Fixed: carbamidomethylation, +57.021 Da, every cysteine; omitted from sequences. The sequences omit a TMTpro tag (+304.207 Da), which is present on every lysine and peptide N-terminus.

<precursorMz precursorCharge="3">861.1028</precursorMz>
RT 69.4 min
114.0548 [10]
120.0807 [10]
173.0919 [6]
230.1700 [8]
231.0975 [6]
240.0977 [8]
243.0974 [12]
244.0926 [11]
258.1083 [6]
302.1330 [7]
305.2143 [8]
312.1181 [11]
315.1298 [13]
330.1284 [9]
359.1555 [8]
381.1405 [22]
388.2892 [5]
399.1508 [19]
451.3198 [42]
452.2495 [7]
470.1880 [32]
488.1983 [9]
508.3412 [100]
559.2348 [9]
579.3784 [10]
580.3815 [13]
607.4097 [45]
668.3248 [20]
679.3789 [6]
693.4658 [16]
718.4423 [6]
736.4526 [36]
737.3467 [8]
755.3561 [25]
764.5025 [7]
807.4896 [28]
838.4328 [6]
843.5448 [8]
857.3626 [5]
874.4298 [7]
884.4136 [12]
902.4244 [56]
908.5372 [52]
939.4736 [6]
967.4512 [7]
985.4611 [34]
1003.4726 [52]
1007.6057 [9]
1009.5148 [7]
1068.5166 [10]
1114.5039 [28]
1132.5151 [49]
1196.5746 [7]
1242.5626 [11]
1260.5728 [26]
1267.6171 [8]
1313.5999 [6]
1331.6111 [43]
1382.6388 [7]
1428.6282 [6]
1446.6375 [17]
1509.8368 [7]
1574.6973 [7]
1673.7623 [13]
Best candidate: M[Oxidation]TDSFTEQADQVTAEVGK [99%]
Mods: oxidation on M1 | Molecular formula: C97[13C]14H179N23[15N]4O40S | Explained intensity: 78% | Cleavages seen: 16 of 17 | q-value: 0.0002 | Order not shown by the fragments: T2-D3
Annotation: 120.0807 [F immonium], 173.0919 [int(TA)], 231.0975 [int(TE)], 240.0977 [int(EQ-H2O)], 244.0926 [int(DQ)], 258.1083 [int(EQ)], 302.1330 [int(TAE)], 305.2143 [cleaved tag], 315.1298 [int(QAD)], 359.1555 [int(TEQ)], 451.3198 [y1], 452.2495 [b1], 508.3412 [y2], 607.4097 [y3], 668.3248 [b3], 718.4423 [y4-H2O], 736.4526 [y4], 737.3467 [b4-H2O], 755.3561 [b4], 807.4896 [y5], 874.4298 [a5], 884.4136 [b5-H2O], 902.4244 [b5], 908.5372 [y6], 939.4736 [b6-CH4SO], 985.4611 [b6-H2O], 1003.4726 [b6], 1007.6057 [y7], 1068.5166 [b7-CH4SO], 1114.5039 [b7-H2O], 1132.5151 [b7], 1196.5746 [b8-CH4SO], 1242.5626 [b8-H2O], 1260.5728 [b8], 1267.6171 [b9-CH4SO], 1313.5999 [b9-H2O], 1331.6111 [b9], 1382.6388 [b10-CH4SO], 1428.6282 [b10-H2O], 1446.6375 [b10], 1574.6973 [b11], 1673.7623 [b12]

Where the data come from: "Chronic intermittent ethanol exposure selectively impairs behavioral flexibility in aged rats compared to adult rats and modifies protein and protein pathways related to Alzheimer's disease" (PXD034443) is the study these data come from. Origin (species): Rattus norvegicus. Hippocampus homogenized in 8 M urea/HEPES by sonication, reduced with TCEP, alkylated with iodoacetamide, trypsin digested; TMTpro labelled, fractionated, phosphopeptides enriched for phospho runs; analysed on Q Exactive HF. Experimental condition: material: hippocampus; time: aged (70 weeks old at start); tmt mix: ethanol gavage and water gavage rats; fraction: 14. For digestion, trypsin was used. MS/MS acquired on Q Exactive HF.